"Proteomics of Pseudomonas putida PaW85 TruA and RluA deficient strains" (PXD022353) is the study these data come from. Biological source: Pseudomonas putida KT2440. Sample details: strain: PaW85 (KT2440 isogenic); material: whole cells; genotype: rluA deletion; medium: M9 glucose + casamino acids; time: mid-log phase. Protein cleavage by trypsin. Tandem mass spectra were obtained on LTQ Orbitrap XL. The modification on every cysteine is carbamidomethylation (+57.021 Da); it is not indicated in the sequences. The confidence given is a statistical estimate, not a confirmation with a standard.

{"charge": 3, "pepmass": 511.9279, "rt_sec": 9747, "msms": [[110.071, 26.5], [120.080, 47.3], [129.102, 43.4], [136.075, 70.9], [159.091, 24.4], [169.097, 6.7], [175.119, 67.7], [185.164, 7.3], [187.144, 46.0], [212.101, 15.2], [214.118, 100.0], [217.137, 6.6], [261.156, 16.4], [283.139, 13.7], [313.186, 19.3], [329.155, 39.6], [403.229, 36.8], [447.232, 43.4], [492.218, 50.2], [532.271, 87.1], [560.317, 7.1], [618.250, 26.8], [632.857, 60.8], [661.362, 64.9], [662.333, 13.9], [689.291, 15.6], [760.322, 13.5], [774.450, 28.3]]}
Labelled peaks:
- 261.16: y2 +NK
- 447.23: y3 +W
- 560.32: y4 +L
- 661.36: y5 +T
- 774.45: y6 +I
- 618.25: b6
- 689.29: b7 +A
- 760.32: b8 +A
- 129.10: y1-H2O
- 283.14: int PNA
- 136.08: imm Y
- 159.09: imm W
Likeliest peptide: AGYDPNAAITLWNK, 99%
Mods: none; Formula: C70H104N18O21; Precursor error: -0.3 ppm; Matched intensity: 37%; Cleavages seen: 7 of 13; Taxon: Pseudomonas putida; Measured neutral mass: 1532.762 Da